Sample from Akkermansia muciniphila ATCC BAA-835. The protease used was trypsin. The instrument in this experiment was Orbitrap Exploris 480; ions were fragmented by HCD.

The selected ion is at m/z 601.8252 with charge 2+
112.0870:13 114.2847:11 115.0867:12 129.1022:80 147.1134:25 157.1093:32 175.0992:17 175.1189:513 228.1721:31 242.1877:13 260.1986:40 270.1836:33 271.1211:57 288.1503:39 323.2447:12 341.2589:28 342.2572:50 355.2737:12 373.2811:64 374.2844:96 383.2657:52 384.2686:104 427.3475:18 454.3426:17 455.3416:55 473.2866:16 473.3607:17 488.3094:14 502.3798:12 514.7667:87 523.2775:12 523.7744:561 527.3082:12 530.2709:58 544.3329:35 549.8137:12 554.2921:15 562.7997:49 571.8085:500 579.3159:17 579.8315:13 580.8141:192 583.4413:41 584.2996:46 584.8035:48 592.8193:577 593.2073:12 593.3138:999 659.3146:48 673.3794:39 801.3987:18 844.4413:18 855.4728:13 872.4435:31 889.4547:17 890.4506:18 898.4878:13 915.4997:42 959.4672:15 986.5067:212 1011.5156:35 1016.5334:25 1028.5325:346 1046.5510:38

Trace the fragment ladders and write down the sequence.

The precursor at m/z 601.8252 with charge 2+ has a neutral mass of 1201.636 Da.

y series, read from the C-terminus, beginning at water plus a proton (19.018):
y1 175.1189: +156.1011 = R
y? 473.2866: +298.1677 = a gap, not read here
y? 544.3329: +71.0463 = A
y? 673.3794: +129.0465 = E
y? 915.4997: +242.1203 = a gap (could be E + L/I, or K + N, or N + Q, in either order)
From the last y ion to the intact peptide (MH+): 287.14 = a gap (could be M + R, or T + W, in either order)

From a start of one proton (1.007), the b ions read from the N-terminal end:
b2 288.1503: +287.1430 = a gap (could be M + R, or T + W, in either order)
b4 530.2709: +242.1206 = a gap (could be E + L/I, or K + N, or N + Q, in either order)
b5 659.3146: +129.0437 = E
b7 801.3987: +142.0841 = a mass that would fit A + A
b8 872.4435: +71.0448 = A
b9 1028.5325: +156.0890 = R
From the final b ion to the whole peptide (MH+ minus water): 156.10 = R

Joining the ladders at b 801.3987 and y 473.2866: 71.03 = A

These steps get as far as (287.1430 Da)(242.1206 Da)EAAARR, leaving the gaps open.

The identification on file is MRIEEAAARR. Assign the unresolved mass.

287.1430: MR, 287.142 by calculation
242.1206: IE, 242.127 by calculation
Total: 1201.635 Da calculated, 1201.636 Da from the precursor.

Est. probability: 99%
Ions assigned: 175.1189 is y1; 473.2866 is y4; 544.3329 is y5; 673.3794 is y6; 915.4997 is y8; 288.1503 is b2; 530.2709 is b4; 659.3146 is b5; 801.3987 is b7; 872.4435 is b8; 1028.5325 is b9; 514.7667 is b9^2; 157.1093 is y1-H2O; 527.3082 is y5-NH3; 898.4878 is y8-NH3; 271.1211 is b2-NH3; 1011.5156 is b9-NH3; 844.4413 is a8; 592.8193 is p-H2O^2; 593.3138 is p-NH3^2; 112.0870 is imm. R-NH3